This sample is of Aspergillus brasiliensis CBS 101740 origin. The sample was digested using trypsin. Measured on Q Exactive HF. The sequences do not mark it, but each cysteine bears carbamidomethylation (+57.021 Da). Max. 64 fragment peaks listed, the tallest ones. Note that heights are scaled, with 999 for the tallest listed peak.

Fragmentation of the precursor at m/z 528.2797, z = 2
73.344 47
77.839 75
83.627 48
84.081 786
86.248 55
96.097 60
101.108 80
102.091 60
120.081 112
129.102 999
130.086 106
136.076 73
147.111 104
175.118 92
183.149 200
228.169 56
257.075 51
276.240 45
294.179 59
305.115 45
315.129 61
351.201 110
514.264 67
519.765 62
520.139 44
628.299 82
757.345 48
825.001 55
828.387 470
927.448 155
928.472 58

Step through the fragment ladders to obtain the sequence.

The precursor is at m/z 528.2797, its charge is 2+, and its neutral mass is 1054.545 Da.

y ions read from the C-terminal end; the starting point is water plus a proton (19.018):
y1 147.111: +128.093 = K
y2 294.179: +147.068 = F
y3 351.201: +57.022 = G
y4 514.264: +163.063 = Y
y5 628.299: +114.035 = N
y6 757.345: +129.046 = E
y7 828.387: +71.042 = A
y8 927.448: +99.061 = V
MH+ exceeds the last y ion by 128.10, corresponding to K

Calculated mass 1054.545 Da; matched peptide KVAENYGFK.

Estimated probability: 99%
Ions assigned: 147.111: y(1) +K, 294.179: y(2) +F, 351.201: y(3) +G, 514.264: y(4) +Y, 628.299: y(5) +N, 757.345: y(6) +E, 828.387: y(7) +A, 927.448: y(8) +V, 228.169: b(2) +KV, 129.102: y(1)-H2O, 130.086: y(1)-NH3, 101.108: a(1), 519.765: prec-NH3(2+), 315.129: int. AEN, 84.081: Imm-K-NH3, 120.081: Imm-F, 136.076: Imm-Y